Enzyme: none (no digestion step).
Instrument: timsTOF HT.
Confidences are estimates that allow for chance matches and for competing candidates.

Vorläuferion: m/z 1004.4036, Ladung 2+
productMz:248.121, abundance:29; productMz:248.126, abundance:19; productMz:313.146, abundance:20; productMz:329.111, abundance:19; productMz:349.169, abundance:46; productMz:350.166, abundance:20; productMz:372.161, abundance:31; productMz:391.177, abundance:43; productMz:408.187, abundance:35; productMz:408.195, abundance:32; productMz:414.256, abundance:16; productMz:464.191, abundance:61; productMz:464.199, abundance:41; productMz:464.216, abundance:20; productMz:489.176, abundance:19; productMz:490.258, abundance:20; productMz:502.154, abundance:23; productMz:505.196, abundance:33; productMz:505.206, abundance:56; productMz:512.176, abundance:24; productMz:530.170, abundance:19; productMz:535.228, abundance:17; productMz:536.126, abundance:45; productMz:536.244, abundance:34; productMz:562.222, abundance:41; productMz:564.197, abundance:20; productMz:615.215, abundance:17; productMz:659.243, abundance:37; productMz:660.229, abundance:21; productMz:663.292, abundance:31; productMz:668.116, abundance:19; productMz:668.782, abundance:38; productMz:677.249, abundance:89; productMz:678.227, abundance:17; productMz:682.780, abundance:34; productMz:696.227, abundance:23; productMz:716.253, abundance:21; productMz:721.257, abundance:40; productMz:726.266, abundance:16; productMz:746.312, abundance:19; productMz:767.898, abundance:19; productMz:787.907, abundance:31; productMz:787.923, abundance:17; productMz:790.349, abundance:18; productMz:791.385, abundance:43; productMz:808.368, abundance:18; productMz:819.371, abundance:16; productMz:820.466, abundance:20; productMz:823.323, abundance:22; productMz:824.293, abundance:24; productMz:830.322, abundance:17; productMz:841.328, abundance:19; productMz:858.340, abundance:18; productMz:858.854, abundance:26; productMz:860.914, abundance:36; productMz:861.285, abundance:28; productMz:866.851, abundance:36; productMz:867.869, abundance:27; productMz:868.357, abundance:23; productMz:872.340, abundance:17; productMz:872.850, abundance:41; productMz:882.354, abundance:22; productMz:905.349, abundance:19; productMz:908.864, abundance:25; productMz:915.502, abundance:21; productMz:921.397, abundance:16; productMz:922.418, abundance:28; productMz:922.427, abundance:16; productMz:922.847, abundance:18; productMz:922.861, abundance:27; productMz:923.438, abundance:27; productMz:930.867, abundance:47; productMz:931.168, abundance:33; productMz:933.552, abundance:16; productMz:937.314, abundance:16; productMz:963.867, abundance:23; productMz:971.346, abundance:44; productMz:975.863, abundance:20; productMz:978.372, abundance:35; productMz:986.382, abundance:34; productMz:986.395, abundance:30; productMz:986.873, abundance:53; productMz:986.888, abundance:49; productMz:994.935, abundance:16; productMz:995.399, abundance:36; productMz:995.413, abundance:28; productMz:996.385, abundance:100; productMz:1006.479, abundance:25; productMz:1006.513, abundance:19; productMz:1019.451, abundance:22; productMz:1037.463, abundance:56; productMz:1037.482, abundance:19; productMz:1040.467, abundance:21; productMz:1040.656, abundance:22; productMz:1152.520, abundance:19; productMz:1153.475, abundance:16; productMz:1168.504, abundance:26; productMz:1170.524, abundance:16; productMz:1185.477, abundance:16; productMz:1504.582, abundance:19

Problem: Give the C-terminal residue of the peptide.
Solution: It is glutamine (Q).

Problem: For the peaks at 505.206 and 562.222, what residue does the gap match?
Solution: Taking the difference yields 57.016, in agreement with glycine (G), residue mass 57.021.

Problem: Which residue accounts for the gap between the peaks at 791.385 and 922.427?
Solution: For a gap of 131.042, the match is methionine (M), with residue mass 131.040.

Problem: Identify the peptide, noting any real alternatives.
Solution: FENNGDYMDMKQADTTQ
Conf.: 0.99

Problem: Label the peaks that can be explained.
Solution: y2+ +TQ = 248.126, y3+ +T = 349.169, y4+ +D = 464.199, y5+ +A = 535.228, y6+ +Q = 663.292, y7+ +K = 791.385, y8+ +M = 922.427, y9+ +D = 1037.463, y10+ +M = 1168.504, y16++ = 930.867, b4+ = 505.206, b5+ +G = 562.222, b6+ +D = 677.249, b8+ +YM = 971.346, b14++ = 830.322, y9-H2O+ = 1019.451, b6-H2O+ = 659.243, b6-NH3+ = 660.229, b15-NH3++ = 872.340, b16-NH3++ = 922.861, precursor-H2O++ = 995.399

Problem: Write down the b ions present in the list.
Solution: b4, b5, b6, b8 and b14.

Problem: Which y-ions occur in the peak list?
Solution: y2, y3, y4, y5, y6, y7, y8, y9, y10 and y16.

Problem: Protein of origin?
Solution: Platelet-derived growth factor receptor alpha (Pdgfra, P26618), residues 725 to 741.